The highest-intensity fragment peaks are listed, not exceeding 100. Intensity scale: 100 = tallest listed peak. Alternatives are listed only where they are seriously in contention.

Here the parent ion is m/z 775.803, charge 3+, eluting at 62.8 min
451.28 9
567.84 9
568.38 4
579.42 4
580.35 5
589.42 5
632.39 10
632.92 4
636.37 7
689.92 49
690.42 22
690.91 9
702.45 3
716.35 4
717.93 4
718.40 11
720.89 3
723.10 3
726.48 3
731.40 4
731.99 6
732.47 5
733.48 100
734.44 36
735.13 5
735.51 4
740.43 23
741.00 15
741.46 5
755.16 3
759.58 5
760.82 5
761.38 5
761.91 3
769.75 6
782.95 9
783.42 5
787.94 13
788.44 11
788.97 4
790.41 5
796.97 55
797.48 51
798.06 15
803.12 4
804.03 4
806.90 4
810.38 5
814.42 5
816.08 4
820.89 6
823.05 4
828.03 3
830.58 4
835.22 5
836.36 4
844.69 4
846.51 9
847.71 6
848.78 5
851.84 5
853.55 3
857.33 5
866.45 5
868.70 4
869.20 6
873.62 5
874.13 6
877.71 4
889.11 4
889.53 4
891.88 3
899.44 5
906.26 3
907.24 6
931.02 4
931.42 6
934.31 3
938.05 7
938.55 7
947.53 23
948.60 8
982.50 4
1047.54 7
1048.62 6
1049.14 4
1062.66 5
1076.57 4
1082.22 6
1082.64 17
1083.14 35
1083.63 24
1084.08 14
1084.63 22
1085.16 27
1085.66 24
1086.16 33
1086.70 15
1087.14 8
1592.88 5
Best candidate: (tmtpro)-GGAVLK(tmtpro)EDTLPGQK(tmtpro) [99%]
Elemental formula: C85[13C]21H180N20[15N]6O30
Matched intensity: 39%
Order not shown by the fragments: G1-V4
Matched peaks: 451.28: y1, 579.42: y2, 636.37: y3, 733.48: y4, 846.51: y5, 947.53: y6, 1062.66: y7, 869.20: y10^2, 589.42: b4, 702.45: b5, 567.84: b6^2, 632.39: b7^2, 689.92: b8^2, 740.43: b9^2, 1592.88: b10, 796.97: b10^2, 874.13: b12^2, 938.05: b13^2, 787.94: b10-H2O^2, 734.44: y4 isotope, 847.71: y5 isotope, 948.60: y6 isotope

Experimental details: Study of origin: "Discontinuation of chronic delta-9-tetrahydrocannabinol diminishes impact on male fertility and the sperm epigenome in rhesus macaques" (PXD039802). The specimen is from Macaca mulatta. Sample conditions: run type: fraction series; material: seminal fluid; mixed conditions: pre-THC, moderate THC, heavy THC and post-discontinuation samples plus pooled reference. Digestion was done with trypsin. Run on Orbitrap Fusion. Fragment m/z values are accurate only to about 0.5.